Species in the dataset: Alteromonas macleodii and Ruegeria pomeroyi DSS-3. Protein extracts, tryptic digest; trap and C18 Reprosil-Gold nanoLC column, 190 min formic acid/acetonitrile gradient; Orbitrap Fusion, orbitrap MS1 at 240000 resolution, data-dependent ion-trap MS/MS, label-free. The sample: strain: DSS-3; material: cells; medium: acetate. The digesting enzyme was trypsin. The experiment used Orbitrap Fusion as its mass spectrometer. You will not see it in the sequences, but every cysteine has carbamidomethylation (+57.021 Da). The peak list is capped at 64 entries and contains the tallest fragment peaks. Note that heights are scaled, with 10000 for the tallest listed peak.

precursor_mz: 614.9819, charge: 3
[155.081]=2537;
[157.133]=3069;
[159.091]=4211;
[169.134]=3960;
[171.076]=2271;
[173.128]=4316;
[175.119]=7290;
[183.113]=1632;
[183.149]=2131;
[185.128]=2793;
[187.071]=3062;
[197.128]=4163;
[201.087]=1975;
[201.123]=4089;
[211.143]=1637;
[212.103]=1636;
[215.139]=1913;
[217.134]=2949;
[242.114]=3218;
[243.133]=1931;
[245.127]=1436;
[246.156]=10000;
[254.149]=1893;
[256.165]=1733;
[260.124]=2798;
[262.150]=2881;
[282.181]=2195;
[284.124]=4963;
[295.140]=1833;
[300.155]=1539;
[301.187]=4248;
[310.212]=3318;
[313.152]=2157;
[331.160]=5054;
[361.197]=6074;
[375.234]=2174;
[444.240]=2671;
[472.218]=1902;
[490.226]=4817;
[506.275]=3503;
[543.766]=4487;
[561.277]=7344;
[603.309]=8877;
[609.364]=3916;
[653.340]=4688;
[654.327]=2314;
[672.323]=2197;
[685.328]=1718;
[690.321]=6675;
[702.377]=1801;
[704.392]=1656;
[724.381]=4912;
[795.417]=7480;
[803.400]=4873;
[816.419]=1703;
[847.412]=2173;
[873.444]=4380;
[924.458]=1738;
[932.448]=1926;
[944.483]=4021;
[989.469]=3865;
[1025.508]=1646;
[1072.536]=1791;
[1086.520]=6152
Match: STAAILAEPGELEAEWR
Confidence: 0.90
Competing matches: VTVADWVQAGNVIEDAR, 0.05
More than one peptide fits the precursor and some of the fragments.
Molecular formula: C81H127N21O28
Calculated monoisotopic mass: 1841.9159 Da
Explained intensity: 36%
Bonds covered: 11 of 16
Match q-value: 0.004
Protein match: Transcriptional regulator, putative (SPO1022, Q5LUN1)
Protein positions: 151-167
Observed mass: 1841.924 Da
Fragment ions, taking the likeliest candidate: 175.12: y1; 361.20: y2; 561.28: y4; 690.32: y5; 803.40: y6; 932.45: y7; 989.47: y8; 1086.52: y9; 543.77: y9 2+; 260.12: b3; 331.16: b4; 444.24: b5; 171.08: b2-H2O; 242.11: b3-H2O; 313.15: b4-H2O; 256.17: internal AAI; 284.12: internal EPG; 300.16: internal GEL; 159.09: imm W